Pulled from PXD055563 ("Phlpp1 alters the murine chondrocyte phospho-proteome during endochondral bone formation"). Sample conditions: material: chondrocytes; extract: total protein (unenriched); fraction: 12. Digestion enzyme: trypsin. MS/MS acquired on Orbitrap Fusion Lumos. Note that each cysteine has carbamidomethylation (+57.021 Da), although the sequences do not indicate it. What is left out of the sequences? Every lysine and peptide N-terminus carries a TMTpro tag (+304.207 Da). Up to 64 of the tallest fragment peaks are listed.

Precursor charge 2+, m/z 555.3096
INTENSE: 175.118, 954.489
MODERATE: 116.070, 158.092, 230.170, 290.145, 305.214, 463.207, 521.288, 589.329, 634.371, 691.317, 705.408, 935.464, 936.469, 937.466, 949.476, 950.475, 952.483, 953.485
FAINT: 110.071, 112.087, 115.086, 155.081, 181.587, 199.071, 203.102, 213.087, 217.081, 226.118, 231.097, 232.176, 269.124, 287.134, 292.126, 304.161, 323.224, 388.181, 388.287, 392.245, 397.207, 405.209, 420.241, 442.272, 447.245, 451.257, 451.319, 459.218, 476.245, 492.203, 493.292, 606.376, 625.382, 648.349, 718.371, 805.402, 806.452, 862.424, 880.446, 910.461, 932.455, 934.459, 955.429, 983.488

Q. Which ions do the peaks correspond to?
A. 175.118 y1 | 304.161 y2 | 405.209 y3 | 476.245 y4 | 589.329 y5 | 718.371 y6 | 392.245 b1 | 521.288 b2 | 634.371 b3 | 705.408 b4 | 806.452 b5 | 158.092 y1-NH3 | 287.134 y2-NH3 | 388.181 y3-NH3 | 459.218 y4-NH3 | 493.292 a2 | 606.376 a3 | 112.087 immonium R-NH3 | 305.214 cleaved tag

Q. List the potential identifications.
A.
- SEIATER (0.99)

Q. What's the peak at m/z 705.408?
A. The peak at m/z 705.408 comes from b4, that is, the first 4 residues (SEIA), charge 1+.

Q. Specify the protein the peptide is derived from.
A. PH-interacting protein (Phip, Q8VDD9), residues 708 to 714.

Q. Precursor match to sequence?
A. Calculated m/z 555.3097 implies an error of -0.2 ppm.

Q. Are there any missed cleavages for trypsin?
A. Zero.